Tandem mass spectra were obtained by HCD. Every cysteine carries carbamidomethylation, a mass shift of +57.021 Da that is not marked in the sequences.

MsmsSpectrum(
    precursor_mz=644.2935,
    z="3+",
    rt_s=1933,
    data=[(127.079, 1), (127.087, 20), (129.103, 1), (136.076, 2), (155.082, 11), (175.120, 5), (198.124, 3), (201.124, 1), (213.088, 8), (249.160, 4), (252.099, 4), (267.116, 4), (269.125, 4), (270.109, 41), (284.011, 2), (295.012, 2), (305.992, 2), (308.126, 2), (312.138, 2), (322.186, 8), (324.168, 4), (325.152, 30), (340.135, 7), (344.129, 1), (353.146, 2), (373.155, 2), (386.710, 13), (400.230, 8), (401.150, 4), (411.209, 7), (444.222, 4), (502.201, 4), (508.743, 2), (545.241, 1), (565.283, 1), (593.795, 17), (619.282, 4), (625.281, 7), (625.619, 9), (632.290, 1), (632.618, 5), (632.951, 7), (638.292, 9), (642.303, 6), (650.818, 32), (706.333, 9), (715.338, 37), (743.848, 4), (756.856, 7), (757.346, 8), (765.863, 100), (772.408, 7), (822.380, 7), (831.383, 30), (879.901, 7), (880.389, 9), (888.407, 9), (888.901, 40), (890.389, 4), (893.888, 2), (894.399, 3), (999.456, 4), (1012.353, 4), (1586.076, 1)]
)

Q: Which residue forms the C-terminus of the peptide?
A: R, arginine.

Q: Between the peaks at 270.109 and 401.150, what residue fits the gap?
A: A difference of 131.041 is observed; it matches methionine (M), residue mass 131.040.

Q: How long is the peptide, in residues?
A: It has 17 residues.

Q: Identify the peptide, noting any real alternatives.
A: GPN(+0.98)MTENGLEDESRPQR, 99%

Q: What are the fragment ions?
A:
  127.09 a2
  155.08 b2
  175.12 y1
  213.09 PN(+0.98) internal
  252.10 b3-H2O
  270.11 b3
  322.19 y5²⁺
  344.13 PN(+0.98)M internal
  373.16 a4
  386.71 y6²⁺
  400.23 y3
  401.15 b4
  444.22 y7²⁺
  502.20 b5
  508.74 y8²⁺
  565.28 y9²⁺
  593.80 y10²⁺
  625.28 y16³⁺
  625.62 y16³⁺+i
  638.29 prec-H2O³⁺
  642.30 y11-NH3²⁺
  650.82 y11²⁺
  706.33 y12-H2O²⁺
  715.34 y12²⁺
  756.86 y13-H2O²⁺
  757.35 y13-NH3²⁺
  765.86 y13²⁺
  772.41 y6
  822.38 y14-H2O²⁺
  831.38 y14²⁺
  880.39 y15-NH3²⁺
  888.90 y15²⁺
  999.46 y8-NH3